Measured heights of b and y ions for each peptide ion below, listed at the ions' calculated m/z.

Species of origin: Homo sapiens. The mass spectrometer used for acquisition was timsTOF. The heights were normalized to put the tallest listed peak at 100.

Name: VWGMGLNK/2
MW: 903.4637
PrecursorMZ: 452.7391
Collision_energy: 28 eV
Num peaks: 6
261.1557 93 y(2)
286.1550 86 b(2)
374.2398 42 y(3)
562.3018 70 y(5)
619.3232 76 y(6)
805.4025 100 y(7)

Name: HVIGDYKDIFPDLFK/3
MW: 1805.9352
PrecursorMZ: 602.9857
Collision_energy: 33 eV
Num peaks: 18
237.1346 58 b(2)
294.1812 100 y(2)
350.2187 36 b(3)
407.2163 98 b(7)²⁺
407.2401 36 b(4)
407.2653 39 y(3)
521.2719 75 b(9)²⁺
522.2671 60 b(5)
561.8134 99 y(9)²⁺
619.3450 49 y(5)
643.3450 67 y(10)²⁺
685.3304 21 b(6)
757.3879 48 b(13)²⁺
766.4134 47 y(6)
785.9113 34 y(13)²⁺
879.4975 42 y(7)
994.5244 31 y(8)
1188.6047 10 b(10)

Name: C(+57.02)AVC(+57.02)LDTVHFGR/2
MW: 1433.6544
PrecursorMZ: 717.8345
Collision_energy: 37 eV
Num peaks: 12
331.1435 63 b(3)
491.1741 70 b(4)
516.2678 76 y(4)
615.3362 18 y(5)
716.3839 91 y(6)
719.2851 100 b(6)
820.3328 83 b(7)
831.4108 67 y(7)
944.4948 13 y(8)
1056.4601 41 b(9)
1104.5255 62 y(9)
1203.5939 53 y(10)

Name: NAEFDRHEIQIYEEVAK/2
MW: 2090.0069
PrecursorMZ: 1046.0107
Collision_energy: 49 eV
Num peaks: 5
446.2609 16 y(4)
575.3035 73 y(5)
851.4509 100 y(7)
979.5095 76 y(8)
999.4279 50 b(8)

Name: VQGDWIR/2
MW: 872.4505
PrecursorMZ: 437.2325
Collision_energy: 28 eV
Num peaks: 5
288.2030 27 y(2)
474.2823 46 y(3)
589.3093 30 y(4)
646.3307 100 y(5)
774.3893 70 y(6)

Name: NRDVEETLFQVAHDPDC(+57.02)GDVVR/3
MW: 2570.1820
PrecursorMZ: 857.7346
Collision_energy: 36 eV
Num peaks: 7
488.2827 100 y(4)
705.3348 15 y(6)
770.3812 99 b(13)²⁺
827.8947 10 b(14)²⁺
917.4146 84 y(8)
1169.5004 11 y(10)
1232.5906 49 b(10)

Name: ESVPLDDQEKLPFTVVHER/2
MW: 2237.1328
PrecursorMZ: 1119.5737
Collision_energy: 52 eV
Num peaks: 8
217.0819 100 b(2)
540.2889 26 y(4)
641.3141 68 b(6)
756.3410 31 b(7)
884.3996 47 b(8)
984.5261 34 y(8)
1013.4422 15 b(9)
1097.6102 55 y(9)

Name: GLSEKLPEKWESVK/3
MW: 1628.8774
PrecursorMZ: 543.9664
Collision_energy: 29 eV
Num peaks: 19
258.1448 12 b(3)
333.2133 19 y(3)
387.1874 13 b(4)
462.2558 43 y(4)
501.7664 43 y(8)²⁺
622.3559 40 y(10)²⁺
628.3665 33 b(6)
648.3351 100 y(5)
649.3430 48 b(11)²⁺
686.8772 26 y(11)²⁺
692.8590 20 b(12)²⁺
725.4192 15 b(7)
730.3932 49 y(12)²⁺
776.4301 26 y(6)
905.4727 10 y(7)
982.5568 27 b(9)
1002.5255 28 y(8)
1115.6095 39 y(9)
1243.7045 33 y(10)

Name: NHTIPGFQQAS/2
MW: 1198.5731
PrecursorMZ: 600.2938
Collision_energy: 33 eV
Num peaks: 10
252.1091 49 b(2)
305.1456 57 y(3)
353.1568 33 b(3)
433.2041 26 y(4)
466.2408 30 b(4)
620.3151 100 b(6)
734.3468 25 y(7)
767.3835 21 b(7)
895.4421 20 b(8)
1023.5007 24 b(9)

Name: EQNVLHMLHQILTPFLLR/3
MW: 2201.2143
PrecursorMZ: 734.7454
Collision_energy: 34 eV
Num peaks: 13
372.1514 43 b(3)
551.7767 65 b(9)²⁺
584.3038 46 b(5)
615.8060 66 b(10)²⁺
619.3744 41 y(10)²⁺
645.4083 49 y(5)
672.3481 34 b(11)²⁺
675.9164 100 y(11)²⁺
746.4559 50 y(6)
852.4033 60 b(7)
859.5400 32 y(7)
972.6241 42 y(8)
973.0638 41 y(16)²⁺

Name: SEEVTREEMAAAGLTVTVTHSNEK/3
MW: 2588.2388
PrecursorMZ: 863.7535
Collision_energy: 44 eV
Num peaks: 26
346.1245 34 b(3)
458.2302 100 y(8)²⁺
477.2303 34 y(4)
507.7644 43 y(9)²⁺
558.2882 50 y(10)²⁺
581.7559 42 b(10)²⁺
614.2892 32 y(5)
652.7930 46 b(12)²⁺
681.3037 80 b(13)²⁺
715.3369 21 y(6)
788.3696 55 b(15)²⁺
814.4053 45 y(7)
815.4169 36 y(16)²⁺
831.3843 59 b(7)
915.4531 32 y(8)
960.4269 40 b(8)
988.4857 22 b(19)²⁺
1014.5214 45 y(9)
1091.4674 30 b(9)
1115.5691 28 y(10)
1162.5045 8 b(10)
1233.5416 58 b(11)
1285.6747 36 y(12)
1304.5787 45 b(12)
1361.6002 22 b(13)
1474.6842 31 b(14)

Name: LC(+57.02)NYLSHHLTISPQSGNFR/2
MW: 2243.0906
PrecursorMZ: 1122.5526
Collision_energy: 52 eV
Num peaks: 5
493.2518 100 y(4)
892.4272 26 y(8)
1025.4622 99 b(8)
1106.5588 75 y(10)
1219.6429 99 y(11)

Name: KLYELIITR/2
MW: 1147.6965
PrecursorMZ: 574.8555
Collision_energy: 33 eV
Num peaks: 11
389.2507 42 y(3)
405.2496 48 b(3)
502.3347 78 y(4)
534.2922 30 b(4)
615.4188 45 y(5)
647.3763 20 b(5)
744.4614 34 y(6)
760.4603 50 b(6)
873.5444 20 b(7)
907.5247 100 y(7)
1020.6088 67 y(8)

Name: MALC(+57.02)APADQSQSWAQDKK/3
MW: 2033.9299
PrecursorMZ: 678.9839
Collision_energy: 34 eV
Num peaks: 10
316.1689 85 b(3)
390.2347 48 y(3)
518.2933 80 y(4)
589.3304 55 y(5)
744.8575 83 y(13)²⁺
775.4097 11 y(6)
780.3761 100 y(14)²⁺
860.3914 59 y(15)²⁺
990.5003 23 y(8)
1205.5909 98 y(10)